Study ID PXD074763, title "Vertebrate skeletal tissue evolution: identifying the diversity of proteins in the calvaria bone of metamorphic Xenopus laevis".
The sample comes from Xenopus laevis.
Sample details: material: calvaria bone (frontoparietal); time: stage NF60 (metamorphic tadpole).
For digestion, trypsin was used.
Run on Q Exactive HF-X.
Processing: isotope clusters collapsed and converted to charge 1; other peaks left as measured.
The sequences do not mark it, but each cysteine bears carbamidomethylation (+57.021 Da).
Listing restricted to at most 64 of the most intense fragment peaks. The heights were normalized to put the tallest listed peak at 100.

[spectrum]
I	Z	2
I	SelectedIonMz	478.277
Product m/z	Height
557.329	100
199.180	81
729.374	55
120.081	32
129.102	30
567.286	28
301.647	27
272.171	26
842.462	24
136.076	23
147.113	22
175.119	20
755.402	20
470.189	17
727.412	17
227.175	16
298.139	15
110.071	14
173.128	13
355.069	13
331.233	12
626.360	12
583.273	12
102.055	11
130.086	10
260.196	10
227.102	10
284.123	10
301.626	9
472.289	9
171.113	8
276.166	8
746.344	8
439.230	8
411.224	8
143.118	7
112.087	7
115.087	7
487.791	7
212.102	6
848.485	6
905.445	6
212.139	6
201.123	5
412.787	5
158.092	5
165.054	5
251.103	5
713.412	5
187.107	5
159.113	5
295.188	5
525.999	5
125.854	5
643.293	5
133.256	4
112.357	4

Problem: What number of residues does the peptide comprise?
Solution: The peptide is 9 residues long.

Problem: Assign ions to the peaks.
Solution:
- y5, 557.329
- a2, 199.180
- y7, 729.374
- y1-H2O, 129.102
- y8, 842.462
- y1, 147.113
- b2, 227.175
- int PEA, 298.139
- y3, 331.233
- E immonium, 102.055
- y1-NH3, 130.086
- y2, 260.196
- int PEAL, 411.224

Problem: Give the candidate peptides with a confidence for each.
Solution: ILGDPEALK
Estimated confidence: almost certain